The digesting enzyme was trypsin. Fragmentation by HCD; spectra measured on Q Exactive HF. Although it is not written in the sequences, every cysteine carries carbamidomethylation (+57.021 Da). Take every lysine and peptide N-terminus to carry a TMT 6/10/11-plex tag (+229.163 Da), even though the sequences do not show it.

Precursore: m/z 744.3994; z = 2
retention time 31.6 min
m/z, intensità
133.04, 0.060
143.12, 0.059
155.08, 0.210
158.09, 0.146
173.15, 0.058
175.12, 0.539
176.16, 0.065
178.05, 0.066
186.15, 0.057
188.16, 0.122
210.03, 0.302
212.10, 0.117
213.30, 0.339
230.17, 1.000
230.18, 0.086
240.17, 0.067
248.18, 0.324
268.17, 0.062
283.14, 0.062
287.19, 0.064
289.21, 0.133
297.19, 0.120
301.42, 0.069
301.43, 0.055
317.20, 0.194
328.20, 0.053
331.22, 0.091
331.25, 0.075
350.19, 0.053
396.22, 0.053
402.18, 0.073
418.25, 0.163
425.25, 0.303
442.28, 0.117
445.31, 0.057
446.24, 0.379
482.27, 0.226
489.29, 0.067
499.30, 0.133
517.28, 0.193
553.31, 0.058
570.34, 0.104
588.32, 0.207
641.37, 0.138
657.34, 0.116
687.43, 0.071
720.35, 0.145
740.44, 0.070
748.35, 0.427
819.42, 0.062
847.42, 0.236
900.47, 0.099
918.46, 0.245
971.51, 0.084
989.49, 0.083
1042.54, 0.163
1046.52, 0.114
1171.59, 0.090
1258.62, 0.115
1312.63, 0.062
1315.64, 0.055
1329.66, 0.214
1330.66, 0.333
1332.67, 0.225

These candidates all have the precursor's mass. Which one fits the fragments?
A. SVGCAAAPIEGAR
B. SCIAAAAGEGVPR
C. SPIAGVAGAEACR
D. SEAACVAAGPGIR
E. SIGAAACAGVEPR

The answer is SEAACVAAGPGIR, option D.

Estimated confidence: 99%
Marked peaks: 133.04 is imm(C(cam)), 155.08 is internal-GP, 158.09 is y1-NH3+, 175.12 is y1+, 212.10 is internal-GPG, 230.17 is whole tag, 268.17 is internal-PGI, 283.14 is internal-AGPG, 289.21 is a1+, 317.20 is b1+, 328.20 is y3-NH3+, 402.18 is internal-AACV, 418.25 is a2+, 425.25 is y4-NH3+, 442.28 is y4+, 446.24 is b2+, 482.27 is y5-NH3+, 489.29 is a3+, 499.30 is y5+, 517.28 is b3+, 553.31 is y6-NH3+, 570.34 is y6+, 588.32 is b4+, 641.37 is y7+, 720.35 is a5+, 740.44 is y8+, 748.35 is b5+, 819.42 is a6+, 847.42 is b6+, 900.47 is y9+, 918.46 is b7+, 971.51 is y10+, 989.49 is b8+, 1042.54 is y11+, 1046.52 is b9+, 1171.59 is y12+